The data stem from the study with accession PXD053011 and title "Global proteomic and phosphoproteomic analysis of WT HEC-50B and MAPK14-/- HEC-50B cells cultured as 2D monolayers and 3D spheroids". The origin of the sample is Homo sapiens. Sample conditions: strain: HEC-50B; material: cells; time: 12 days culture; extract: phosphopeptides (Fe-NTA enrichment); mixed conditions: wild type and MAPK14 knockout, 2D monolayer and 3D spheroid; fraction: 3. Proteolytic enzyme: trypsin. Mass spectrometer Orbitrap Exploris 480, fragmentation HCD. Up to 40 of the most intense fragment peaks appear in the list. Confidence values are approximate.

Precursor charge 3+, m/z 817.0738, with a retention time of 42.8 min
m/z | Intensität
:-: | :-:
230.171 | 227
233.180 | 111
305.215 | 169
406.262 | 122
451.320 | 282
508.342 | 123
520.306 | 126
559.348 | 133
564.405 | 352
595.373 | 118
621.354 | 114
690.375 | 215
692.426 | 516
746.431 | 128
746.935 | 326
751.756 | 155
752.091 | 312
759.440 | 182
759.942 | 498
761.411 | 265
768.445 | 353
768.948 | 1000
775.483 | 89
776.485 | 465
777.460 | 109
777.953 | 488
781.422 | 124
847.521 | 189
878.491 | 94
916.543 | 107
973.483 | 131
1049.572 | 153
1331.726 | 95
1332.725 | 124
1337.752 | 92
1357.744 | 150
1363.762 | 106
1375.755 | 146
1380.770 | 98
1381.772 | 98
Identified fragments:
* 692.426 = y4
* 451.320 = y1
* 305.215 = intact tag
* 508.342 = y2
* 595.373 = y3
* 878.491 = y6
Proposed peptide: [TMTpro]-K[TMTpro]LT[Phospho]S[Phospho]DEEGEPSGK[TMTpro]
Estimated probability: 90%
Formula: C80[13C]21H170N18[15N]6O40P2
Explained intensity: 15%
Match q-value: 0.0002
Taxon: Homo sapiens
Neutral mass: 2448.200 Da